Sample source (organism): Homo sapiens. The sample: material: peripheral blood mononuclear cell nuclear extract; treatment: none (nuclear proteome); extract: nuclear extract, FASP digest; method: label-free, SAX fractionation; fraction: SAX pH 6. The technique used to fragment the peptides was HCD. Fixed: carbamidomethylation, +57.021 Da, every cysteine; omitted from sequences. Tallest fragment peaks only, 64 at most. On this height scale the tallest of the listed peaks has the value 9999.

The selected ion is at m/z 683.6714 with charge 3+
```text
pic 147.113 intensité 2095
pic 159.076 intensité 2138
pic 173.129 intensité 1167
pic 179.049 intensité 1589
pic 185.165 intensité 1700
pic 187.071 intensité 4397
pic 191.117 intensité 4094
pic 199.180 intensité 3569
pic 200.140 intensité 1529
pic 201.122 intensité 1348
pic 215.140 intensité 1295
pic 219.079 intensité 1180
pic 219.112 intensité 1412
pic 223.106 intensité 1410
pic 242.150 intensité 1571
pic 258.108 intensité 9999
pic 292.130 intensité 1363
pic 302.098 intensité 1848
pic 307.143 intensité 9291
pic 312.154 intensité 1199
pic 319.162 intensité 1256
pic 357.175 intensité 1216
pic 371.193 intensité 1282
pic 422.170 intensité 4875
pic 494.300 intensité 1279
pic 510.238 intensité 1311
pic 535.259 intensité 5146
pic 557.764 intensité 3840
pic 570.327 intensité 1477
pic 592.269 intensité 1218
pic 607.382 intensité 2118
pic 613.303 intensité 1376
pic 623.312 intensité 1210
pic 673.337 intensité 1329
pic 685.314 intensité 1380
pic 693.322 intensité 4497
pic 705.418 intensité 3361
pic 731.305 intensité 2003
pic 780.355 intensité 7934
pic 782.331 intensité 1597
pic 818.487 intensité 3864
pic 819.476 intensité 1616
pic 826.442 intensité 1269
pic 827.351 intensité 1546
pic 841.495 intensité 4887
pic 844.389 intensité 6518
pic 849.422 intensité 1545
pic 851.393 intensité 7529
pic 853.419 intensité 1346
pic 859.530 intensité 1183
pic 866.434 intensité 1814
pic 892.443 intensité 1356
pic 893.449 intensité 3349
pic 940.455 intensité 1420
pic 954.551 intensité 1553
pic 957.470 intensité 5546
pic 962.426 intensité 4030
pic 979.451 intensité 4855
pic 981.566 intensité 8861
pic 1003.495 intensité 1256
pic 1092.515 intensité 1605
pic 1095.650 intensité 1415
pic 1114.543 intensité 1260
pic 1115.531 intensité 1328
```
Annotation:
147.113,y1
159.076,internal AS
199.180,a2
242.150,internal IQ
258.108,internal QE
307.143,y2
357.175,internal ENI
422.170,y3
535.259,y4
693.322,y6
780.355,y7
844.389,b7
851.393,y8
957.470,b8
962.426,y9-NH3
979.451,y9
Interpretation: ILDMQENIIQASSALDCK, 0.99
Mods: only the fixed ones
Elemental formula: C85H145N23O31S2
Calculated mass: 2047.9918 Da
Precursor error: +0.3 ppm
Share of listed intensity explained: 46%
From protein: Dedicator of cytokinesis protein 8 (DOCK8, Q8NF50)
Residues: 1437-1454
Residues whose order the peaks leave open: I1-N7, S13-A14